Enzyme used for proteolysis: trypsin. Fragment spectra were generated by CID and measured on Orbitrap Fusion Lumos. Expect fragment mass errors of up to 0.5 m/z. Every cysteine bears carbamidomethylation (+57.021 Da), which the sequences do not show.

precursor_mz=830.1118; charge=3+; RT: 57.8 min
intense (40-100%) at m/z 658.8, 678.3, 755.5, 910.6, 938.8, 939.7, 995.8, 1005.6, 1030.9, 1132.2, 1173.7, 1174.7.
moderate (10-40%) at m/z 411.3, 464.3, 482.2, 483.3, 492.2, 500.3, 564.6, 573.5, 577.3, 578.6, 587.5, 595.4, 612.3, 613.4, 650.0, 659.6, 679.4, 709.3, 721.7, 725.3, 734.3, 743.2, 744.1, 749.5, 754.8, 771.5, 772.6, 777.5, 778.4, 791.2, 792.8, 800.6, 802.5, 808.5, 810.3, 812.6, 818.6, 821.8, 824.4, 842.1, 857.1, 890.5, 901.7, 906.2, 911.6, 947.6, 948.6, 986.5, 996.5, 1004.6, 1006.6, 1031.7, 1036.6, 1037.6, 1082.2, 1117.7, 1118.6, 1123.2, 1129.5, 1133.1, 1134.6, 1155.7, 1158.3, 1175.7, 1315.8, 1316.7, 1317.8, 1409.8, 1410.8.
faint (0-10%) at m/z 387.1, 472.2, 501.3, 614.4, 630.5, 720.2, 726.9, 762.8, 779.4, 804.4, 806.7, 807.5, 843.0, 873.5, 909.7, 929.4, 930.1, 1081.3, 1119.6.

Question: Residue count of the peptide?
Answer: It contains 24 residues.

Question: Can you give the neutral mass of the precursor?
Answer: First m/z − 1.00728, then × 3: 2487.314 Da.

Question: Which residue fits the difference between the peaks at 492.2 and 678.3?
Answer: The peaks are 186.1 apart, matching tryptophan (W) with residue mass 186.1.

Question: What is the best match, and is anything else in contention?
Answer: LLTTALGHTGAHPTLGGLVWMGER, almost certain, 99%

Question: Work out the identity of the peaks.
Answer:
492.2	y_4
678.3	y_5
777.5	y_6
890.5	y_7
947.6	y_8
1004.6	y_9
1117.7	y_10
1315.8	y_12
658.8	y_12 2+
726.9	y_13 2+
938.8	y_18 2+
1030.9	y_20 2+
1081.3	y_21 2+
500.3	b_5
613.4	b_6
1036.6	b_11
1173.7	b_12
587.5	b_12 2+
743.2	b_15 2+
771.5	b_16 2+
906.2	b_19 2+
873.5	y_7-NH3
411.3	b_4-H2O
578.6	b_12-H2O 2+
791.2	y_15 2+ or b_17-H2O 2+
824.4	p-H2O 3+
501.3	b_5 isotope
614.4	b_6 isotope
679.4	y_5 isotope
1118.6	y_10 isotope

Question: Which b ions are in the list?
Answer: b5, b6, b11, b12, b15, b16 and b19.

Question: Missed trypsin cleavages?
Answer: None present.

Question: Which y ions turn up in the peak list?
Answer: y4, y5, y6, y7, y8, y9, y10, y12, y13, y18, y20 and y21.